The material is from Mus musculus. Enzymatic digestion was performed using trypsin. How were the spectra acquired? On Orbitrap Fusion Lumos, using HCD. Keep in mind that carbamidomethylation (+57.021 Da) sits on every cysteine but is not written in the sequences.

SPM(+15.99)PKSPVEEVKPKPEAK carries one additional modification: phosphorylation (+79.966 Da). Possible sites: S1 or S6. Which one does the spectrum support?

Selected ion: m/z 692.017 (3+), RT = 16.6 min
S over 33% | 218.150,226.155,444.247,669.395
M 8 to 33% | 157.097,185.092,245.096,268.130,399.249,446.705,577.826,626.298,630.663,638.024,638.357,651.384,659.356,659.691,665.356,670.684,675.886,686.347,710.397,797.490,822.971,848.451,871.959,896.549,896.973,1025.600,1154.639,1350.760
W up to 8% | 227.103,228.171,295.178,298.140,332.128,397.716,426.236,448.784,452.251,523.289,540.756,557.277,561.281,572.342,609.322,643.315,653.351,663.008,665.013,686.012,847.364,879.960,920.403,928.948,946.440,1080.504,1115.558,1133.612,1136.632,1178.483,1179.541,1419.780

The observation of b2 at 185.092, b5 at 557.277 and y15 2+ at 871.959 is consistent with S6 and inconsistent with S1. Site = S6; peptide = SPM(+15.99)PKS(+79.97)PVEEVKPKPEAK.

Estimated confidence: 0.99
Fragment assignments:
y2	218.15
y4	444.25
y5	572.34
y6	669.40
y7	797.49
y7 2+	399.25
y8 2+	448.78
y9	1025.60
y10	1154.64
y10 2+	577.83
y12	1350.76
y12 2+	675.89
y15 2+	871.96
y17 3+	663.01
b2	185.09
b3	332.13
b5	557.28
b8	920.40
b10	1178.48
b16 2+	928.95
y4-H2O	426.24
y6-H2O	651.38
y10-H2O	1136.63
y13-H3PO4	1419.78
y13-H3PO4 2+	710.40
y15-H3PO4 2+	822.97
b3-CH4SO	268.13
b6-H3PO4	626.30
b10-H3PO4	1080.50
b10-H3PO4 2+	540.76
b16-H3PO4 2+	879.96
a2	157.10
precursor-H3PO4 3+	659.36
precursor-CH4SO 3+	670.68
precursor-H2O 3+	686.01
precursor-NH3 3+	686.35
int. PK	226.16
int. PE	227.10
int. VK	228.17
int. PM(+15.99)	245.10
int. PEA	298.14
int. PKPE	452.25
int. PKPEA	523.29
precursor-H3PO4 3+ isotope	659.69